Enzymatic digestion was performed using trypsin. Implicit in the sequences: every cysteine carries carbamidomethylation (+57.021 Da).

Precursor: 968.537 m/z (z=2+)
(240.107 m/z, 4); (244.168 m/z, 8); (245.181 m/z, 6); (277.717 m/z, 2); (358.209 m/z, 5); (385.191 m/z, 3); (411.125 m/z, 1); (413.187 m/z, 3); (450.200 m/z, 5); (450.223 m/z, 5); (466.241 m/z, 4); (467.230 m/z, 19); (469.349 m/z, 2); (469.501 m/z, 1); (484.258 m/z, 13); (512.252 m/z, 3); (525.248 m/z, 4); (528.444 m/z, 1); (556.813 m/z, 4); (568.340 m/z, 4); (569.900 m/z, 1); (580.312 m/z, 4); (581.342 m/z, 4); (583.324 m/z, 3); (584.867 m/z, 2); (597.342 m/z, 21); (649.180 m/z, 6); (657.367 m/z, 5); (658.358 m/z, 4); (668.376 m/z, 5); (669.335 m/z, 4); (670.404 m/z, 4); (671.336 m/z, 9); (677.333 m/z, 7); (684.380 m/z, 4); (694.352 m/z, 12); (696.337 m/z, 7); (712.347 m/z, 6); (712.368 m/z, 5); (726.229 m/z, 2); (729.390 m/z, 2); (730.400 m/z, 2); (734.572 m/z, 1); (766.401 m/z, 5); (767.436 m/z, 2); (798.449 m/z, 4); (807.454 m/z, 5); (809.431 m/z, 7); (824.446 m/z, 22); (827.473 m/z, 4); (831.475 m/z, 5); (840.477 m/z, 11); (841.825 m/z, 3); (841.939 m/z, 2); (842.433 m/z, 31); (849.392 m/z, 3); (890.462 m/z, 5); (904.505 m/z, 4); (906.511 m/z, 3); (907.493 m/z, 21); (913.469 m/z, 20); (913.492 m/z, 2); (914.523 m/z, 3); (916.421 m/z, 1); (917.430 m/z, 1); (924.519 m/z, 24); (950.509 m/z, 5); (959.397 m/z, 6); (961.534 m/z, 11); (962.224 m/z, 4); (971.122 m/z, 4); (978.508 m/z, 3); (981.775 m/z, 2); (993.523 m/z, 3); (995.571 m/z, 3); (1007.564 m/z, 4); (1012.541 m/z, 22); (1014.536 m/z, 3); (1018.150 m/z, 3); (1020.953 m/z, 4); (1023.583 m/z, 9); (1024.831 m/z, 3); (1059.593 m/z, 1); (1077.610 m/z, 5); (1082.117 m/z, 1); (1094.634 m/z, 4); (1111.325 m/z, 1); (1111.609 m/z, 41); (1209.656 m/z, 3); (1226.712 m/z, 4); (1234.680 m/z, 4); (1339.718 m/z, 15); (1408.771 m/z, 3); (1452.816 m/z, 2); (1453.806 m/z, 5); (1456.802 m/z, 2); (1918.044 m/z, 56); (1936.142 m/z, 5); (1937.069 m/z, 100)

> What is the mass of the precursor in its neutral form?
1935.059 Da, i.e. (m/z − 1.00728) × 2.

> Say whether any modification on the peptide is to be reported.
No modifications to list.

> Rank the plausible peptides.
QQQVLDIVVANAEGINPK
Posterior probability: 99%

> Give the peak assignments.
[(1111.609, "y11"), (842.433, "y8"), (924.519, "b8"), (824.446, "y8-H2O"), (1012.541, "y10"), (597.342, "b5"), (907.493, "b8-NH3"), (913.469, "y9"), (467.230, "b4-NH3"), (1339.718, "y13"), (484.258, "b4"), (694.352, "b6-H2O"), (840.477, "y16²⁺"), (1023.583, "b9"), (244.168, "y2"), (657.367, "y6"), (358.209, "y3"), (831.475, "y16-H2O²⁺"), (807.454, "b7-H2O"), (1077.610, "b10-NH3"), (712.368, "b6"), (1094.634, "b10"), (580.312, "b5-NH3"), (466.241, "b4-H2O"), (904.505, "y17²⁺"), (906.511, "b8-H2O"), (385.191, "b3"), (1408.771, "b13"), (1452.816, "y14"), (767.436, "y15-H2O²⁺")]

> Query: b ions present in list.
b3, b4, b5, b6, b8, b9, b10 and b13.

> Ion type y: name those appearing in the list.
y2, y3, y6, y8, y9, y10, y11, y13, y14, y16 and y17.

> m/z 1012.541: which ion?
For m/z 1012.541, the assignment is y10: the last 10 residues (VANAEGINPK), charge 1+.

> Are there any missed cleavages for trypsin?
No site was missed.